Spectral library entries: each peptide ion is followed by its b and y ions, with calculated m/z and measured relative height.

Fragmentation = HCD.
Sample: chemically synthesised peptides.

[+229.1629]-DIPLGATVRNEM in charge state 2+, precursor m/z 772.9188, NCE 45
150.058  10 (y1)
345.197  999 (b1)
458.281  210 (b2)
549.245  20 (y4)
555.334  40 (b3)
648.313  10 (y5)
668.418  40 (b4)
725.440  70 (b5)
796.477  30 (b6)
877.420  20 (y8)
897.524  20 (b7)
990.504  10 (y9)
1087.556  40 (y10)
1200.641  30 (y11)

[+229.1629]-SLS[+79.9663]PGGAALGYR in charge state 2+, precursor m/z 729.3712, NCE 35
175.119  360 (y1)
317.202  490 (b1)
338.182  30 (y2)
395.204  100 (y3)
430.286  230 (b2)
431.233  10 (y9^2+)
508.288  70 (y4)
579.325  70 (y5)
597.285  20 (b3)
650.362  60 (y6)
707.383  90 (y7)
764.405  60 (y8)
808.380  20 (b6)
861.458  999 (y9)
879.417  30 (b7)
950.455  40 (b8)

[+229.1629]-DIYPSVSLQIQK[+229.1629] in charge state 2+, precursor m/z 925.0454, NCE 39
345.197  999 (b1)
376.276  320 (y1)
458.281  699 (b2)
504.334  340 (y2)
617.418  200 (y3)
621.345  579 (b3)
718.397  30 (b4)
745.477  120 (y4)
805.429  90 (b5)
858.561  70 (y5)
904.498  60 (b6)
945.593  130 (y6)
991.530  70 (b7)
1044.661  30 (y7)
1104.614  40 (b8)
1131.693  40 (y8)
1228.746  230 (y9)
1232.672  70 (b9)
1345.756  20 (b10)
1391.810  50 (y10)
1504.894  10 (y11)

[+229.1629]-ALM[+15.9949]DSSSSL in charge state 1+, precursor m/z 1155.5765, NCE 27
301.207  400 (b1)
414.291  559 (b2)
561.327  300 (b3)
595.257  20 (y6)
676.354  999 (b4)
742.292  40 (y7)
763.386  280 (b5)
850.418  360 (b6)
855.376  110 (y8)
937.450  370 (b7)
1024.482  400 (b8)

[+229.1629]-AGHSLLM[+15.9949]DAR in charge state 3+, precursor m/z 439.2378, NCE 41
175.119  200 (y1)
246.156  999 (y2)
248.147  559 (b3^2+)
291.664  340 (b4^2+)
301.207  170 (b1)
348.206  20 (b5^2+)
358.229  679 (b2)
361.183  70 (y3)
495.288  220 (b3)
508.218  40 (y4)
582.320  130 (b4)
621.302  30 (y5)
695.404  20 (b5)

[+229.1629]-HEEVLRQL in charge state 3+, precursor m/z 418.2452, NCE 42
132.102  60 (y1)
184.118  230 (b1^2+)
248.639  130 (b2^2+)
260.160  30 (y2)
313.161  130 (b3^2+)
362.695  20 (b4^2+)
367.229  999 (b1)
416.262  340 (y3)
496.272  300 (b2)
529.346  320 (y4)
625.314  180 (b3)
628.414  140 (y5)
724.383  40 (b4)
757.457  60 (y6)
886.499  10 (y7)

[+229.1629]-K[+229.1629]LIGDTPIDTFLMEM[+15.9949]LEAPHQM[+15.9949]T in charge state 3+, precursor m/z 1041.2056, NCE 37
294.218  30 (b1^2+)
350.760  60 (b2^2+)
395.159  60 (y3)
407.302  120 (b3^2+)
435.812  30 (b4^2+)
493.326  999 (b5^2+)
532.218  170 (y4)
543.850  340 (b6^2+)
587.428  130 (b1)
592.376  140 (b7^2+)
629.271  420 (y5)
648.918  230 (b8^2+)
700.308  100 (y6)
700.512  80 (b2)
706.432  899 (b9^2+)
756.956  360 (b10^2+)
813.596  80 (b3)
830.490  240 (b11^2+)
870.618  30 (b4)
887.032  210 (b12^2+)
942.435  40 (y8)
952.552  40 (b13^2+)
985.645  320 (b5)
1017.073  70 (b14^2+)
1086.692  150 (b6)
1296.829  30 (b8)
1411.856  60 (b9)

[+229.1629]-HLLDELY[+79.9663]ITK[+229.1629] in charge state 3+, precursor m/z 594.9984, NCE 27
295.707  30 (y3^2+)
354.716  100 (b4^2+)
367.229  20 (b1)
376.276  270 (y1)
419.237  490 (b5^2+)
473.764  160 (y5^2+)
475.779  330 (b6^2+)
477.323  689 (y2)
480.313  50 (b2)
538.286  20 (y6^2+)
590.407  440 (y3)
593.397  90 (b3)
595.799  20 (y7^2+)
597.294  999 (b7^2+)
653.836  50 (b8^2+)
704.360  50 (b9^2+)
708.424  80 (b4)
833.437  250 (y4)
837.467  190 (b5)
946.521  20 (y5)
950.551  70 (b6)
1193.581  40 (b7)

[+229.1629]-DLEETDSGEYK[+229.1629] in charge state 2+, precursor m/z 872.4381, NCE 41
345.197  999 (b1)
376.276  340 (y1)
458.281  300 (b2)
539.339  280 (y2)
587.324  430 (b3)
668.382  40 (y3)
716.366  270 (b4)
725.403  100 (y4)
812.435  260 (y5)
817.414  80 (b5)
927.462  70 (y6)
932.441  330 (b6)
1019.473  50 (b7)
1028.510  50 (y7)
1076.495  70 (b8)
1157.552  40 (y8)
1205.537  100 (b9)
1286.595  30 (y9)
1368.600  20 (b10)
1399.679  30 (y10)

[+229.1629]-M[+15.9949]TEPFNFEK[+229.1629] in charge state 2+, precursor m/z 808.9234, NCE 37
376.276  669 (y1)
377.206  130 (b1)
478.253  80 (b2)
505.318  280 (y2)
505.779  30 (y6^2+)
607.296  150 (b3)
652.387  280 (y3)
766.430  290 (y4)
851.417  20 (b5)
913.498  110 (y5)
965.460  40 (b6)
1010.551  999 (y6)
1139.593  370 (y7)
1240.641  190 (y8)

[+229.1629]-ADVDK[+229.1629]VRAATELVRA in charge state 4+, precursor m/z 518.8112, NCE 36
301.207  32 (b1)
345.224  64 (y3)
414.924  226 (b7^3+)
416.234  483 (b2)
458.309  322 (y4)
462.282  32 (b9^3+)
481.638  999 (y11^3+)
494.297  451 (b5^2+)
495.965  64 (b10^3+)
515.303  161 (b3)
538.979  516 (b11^3+)
543.325  64 (y10^2+)
543.832  193 (b6^2+)
553.003  741 (y13^3+)
576.673  419 (b12^3+)
587.351  129 (y5)
591.346  64 (y14^3+)
609.696  226 (b13^3+)
630.330  419 (b4)
688.399  161 (y6)
759.436  129 (y7)
807.964  64 (b11^2+)
830.473  161 (y8)
864.506  64 (b12^2+)